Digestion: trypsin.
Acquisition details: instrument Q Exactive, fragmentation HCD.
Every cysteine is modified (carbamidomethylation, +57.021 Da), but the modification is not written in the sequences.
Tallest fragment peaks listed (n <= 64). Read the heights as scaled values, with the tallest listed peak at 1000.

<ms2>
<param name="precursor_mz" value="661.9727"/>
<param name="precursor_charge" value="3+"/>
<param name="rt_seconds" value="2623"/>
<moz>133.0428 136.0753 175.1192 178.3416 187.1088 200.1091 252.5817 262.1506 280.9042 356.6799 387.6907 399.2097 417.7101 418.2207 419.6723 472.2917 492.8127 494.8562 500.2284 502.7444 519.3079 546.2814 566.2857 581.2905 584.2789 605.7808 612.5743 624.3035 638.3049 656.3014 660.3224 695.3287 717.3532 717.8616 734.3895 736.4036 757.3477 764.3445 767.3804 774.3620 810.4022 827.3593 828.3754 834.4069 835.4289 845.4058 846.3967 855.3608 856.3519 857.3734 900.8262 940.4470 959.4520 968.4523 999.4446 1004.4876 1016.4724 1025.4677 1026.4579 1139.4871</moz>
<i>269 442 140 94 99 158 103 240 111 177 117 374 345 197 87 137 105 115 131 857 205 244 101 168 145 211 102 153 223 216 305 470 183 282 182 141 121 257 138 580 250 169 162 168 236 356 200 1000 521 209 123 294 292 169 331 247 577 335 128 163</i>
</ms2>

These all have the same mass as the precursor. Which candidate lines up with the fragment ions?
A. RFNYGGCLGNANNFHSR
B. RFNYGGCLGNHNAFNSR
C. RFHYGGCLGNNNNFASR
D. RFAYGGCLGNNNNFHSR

The answer is A. For the b and y ions, the match counts are 20 for A, 13 for B, 2 for C and 9 for D.

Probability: 0.99
Marked peaks: {"175.12": "y1", "262.15": "y2", "399.21": "y3", "200.11": "y3²⁺", "546.28": "y4", "660.32": "y5", "774.36": "y6", "387.69": "y6²⁺", "845.41": "y7", "959.45": "y8", "1016.47": "y9", "418.22": "b3", "581.29": "b4", "638.30": "b5", "695.33": "b6", "855.36": "b7", "968.45": "b8", "1025.47": "b9", "1139.49": "b10", "605.78": "b11²⁺", "757.35": "y6-NH3", "828.38": "y7-NH3", "999.44": "y9-NH3", "500.23": "y9-NH3²⁺", "419.67": "b7-NH3²⁺", "940.45": "a8", "656.30": "prec-NH3³⁺", "133.04": "Imm-C(cam)", "136.08": "Imm-Y"}